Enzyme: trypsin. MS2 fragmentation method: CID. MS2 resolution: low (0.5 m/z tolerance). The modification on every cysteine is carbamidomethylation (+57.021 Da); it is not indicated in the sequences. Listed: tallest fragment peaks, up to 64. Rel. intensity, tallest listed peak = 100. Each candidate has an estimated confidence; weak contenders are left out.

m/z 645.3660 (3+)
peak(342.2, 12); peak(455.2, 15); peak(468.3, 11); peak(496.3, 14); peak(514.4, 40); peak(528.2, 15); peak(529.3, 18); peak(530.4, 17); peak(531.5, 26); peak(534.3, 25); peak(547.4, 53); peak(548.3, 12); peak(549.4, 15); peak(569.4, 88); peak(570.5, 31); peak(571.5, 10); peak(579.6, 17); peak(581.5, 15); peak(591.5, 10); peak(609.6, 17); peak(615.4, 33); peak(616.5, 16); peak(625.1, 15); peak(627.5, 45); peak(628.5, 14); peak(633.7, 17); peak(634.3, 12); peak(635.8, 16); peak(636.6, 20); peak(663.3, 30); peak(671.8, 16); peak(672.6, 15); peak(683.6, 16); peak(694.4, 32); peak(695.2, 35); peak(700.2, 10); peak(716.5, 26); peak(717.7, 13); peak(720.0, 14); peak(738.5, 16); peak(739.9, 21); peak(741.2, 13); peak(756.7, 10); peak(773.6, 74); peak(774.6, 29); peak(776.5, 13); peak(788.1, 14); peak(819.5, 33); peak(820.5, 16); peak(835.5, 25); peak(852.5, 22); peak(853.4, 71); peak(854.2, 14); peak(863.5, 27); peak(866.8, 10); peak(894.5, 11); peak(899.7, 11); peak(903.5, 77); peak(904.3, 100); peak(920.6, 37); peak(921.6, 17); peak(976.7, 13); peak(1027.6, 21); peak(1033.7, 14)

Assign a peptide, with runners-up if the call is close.
1. KTSMVPKELFGFPLIAR: 99%

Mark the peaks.
b5-H2O at 529.3 | b5 at 547.4 | b5 13C at 548.3 | y5 at 569.4 | y5 13C at 570.5 | b10++ at 581.5 | b12++ at 683.6 | y12++ at 694.4 | y6 at 716.5 | y6 13C at 717.7 | y7 at 773.6 | y7 13C at 774.6 | y15++ at 853.4 | y16++ at 903.5 | y8 at 920.6 | y8 13C at 921.6 | y9 at 1033.7